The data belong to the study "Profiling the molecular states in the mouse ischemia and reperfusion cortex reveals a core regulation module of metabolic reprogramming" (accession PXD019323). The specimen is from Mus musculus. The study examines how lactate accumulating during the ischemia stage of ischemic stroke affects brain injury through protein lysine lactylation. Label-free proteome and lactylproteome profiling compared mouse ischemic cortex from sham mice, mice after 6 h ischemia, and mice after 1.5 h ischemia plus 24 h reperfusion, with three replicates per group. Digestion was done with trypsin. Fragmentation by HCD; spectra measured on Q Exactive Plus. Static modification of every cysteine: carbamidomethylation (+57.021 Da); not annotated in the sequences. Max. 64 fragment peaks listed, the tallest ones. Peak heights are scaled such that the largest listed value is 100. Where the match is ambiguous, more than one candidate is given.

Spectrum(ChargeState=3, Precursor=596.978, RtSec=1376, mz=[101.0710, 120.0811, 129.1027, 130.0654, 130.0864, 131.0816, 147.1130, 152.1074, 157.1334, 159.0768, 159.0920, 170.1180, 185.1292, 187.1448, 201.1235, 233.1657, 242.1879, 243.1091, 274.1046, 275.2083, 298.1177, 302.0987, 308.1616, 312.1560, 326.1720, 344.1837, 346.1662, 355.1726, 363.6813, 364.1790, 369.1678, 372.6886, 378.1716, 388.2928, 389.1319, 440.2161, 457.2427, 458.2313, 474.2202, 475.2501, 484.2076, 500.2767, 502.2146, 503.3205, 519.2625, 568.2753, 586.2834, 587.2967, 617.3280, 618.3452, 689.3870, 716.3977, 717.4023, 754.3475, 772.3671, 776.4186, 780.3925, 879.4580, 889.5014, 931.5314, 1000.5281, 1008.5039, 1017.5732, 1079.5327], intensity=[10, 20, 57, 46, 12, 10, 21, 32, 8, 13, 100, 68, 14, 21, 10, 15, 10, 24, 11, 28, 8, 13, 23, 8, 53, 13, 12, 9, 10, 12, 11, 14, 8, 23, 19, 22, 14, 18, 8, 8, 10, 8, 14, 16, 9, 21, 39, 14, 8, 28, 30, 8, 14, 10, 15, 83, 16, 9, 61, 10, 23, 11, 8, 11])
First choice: EK[hydroxyisobutyryl]NQWQLSADDLKK
Confidence in the match: 0.80
Other possibilities: another sequence or form 0.20
Measured neutral mass: 1787.912 Da
Fragment annotation:
101.0710: imm(Q)
129.1027: y1-H2O
130.0864: y1-NH3
131.0816: internal SA-CO
147.1130: y1
159.0768: internal SA
159.0920: imm(W)
201.1235: internal LS
242.1879: internal LK
243.1091: internal NQ
274.1046: internal SAD
275.2083: y2
302.0987: internal ADD
326.1720: b2-H2O
344.1837: b2
378.1716: b5-NH3++
388.2928: y3
389.1319: internal SADD
440.2161: b3-H2O
457.2427: internal K[hydroxyisobutyryl]NQ
458.2313: b3
500.2767: y9-H2O++
503.3205: y4
568.2753: b4-H2O
586.2834: b4
618.3452: y5
689.3870: y6
754.3475: b5-H2O
772.3671: b5
776.4186: y7
889.5014: y8
1000.5281: y9-NH3
1017.5732: y9